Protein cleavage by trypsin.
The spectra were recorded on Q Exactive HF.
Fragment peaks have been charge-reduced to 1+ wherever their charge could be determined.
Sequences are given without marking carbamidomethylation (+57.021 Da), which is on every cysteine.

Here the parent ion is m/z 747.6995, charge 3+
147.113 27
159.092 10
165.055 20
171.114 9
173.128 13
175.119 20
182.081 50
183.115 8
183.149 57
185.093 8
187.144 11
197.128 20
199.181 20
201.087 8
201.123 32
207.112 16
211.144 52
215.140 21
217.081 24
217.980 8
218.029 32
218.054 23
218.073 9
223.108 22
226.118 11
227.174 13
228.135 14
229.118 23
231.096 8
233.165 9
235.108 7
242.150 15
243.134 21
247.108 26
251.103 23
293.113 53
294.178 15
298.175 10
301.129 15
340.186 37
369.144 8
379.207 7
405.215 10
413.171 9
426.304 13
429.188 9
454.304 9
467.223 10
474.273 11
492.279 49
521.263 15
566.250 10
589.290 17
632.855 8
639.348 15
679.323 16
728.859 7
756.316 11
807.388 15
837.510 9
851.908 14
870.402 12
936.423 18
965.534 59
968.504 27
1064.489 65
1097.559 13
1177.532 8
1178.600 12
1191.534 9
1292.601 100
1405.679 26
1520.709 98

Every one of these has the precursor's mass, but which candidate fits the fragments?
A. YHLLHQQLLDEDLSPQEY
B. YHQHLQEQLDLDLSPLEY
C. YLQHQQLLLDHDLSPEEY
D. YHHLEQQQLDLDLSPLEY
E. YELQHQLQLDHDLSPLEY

Option B: YHQHLQEQLDLDLSPLEY. Tally of matched b and y ions: 2 for A, 13 for B, 2 for C, 9 for D and 5 for E.

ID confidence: firm, 99%
Peaks accounted for: y1 = 182.081; y4 = 521.263; b2 = 301.129; b3 = 429.188; b4 = 566.250; b5 = 679.323; b6 = 807.388; b7 = 936.423; b8 = 1064.489; b9 2+ = 589.290; b10 = 1292.601; b11 = 1405.679; b12 = 1520.709; y2-H2O = 293.113; b14-H2O 2+ = 851.908; internal LSP = 298.175; internal PLE = 340.186; internal QHL = 379.207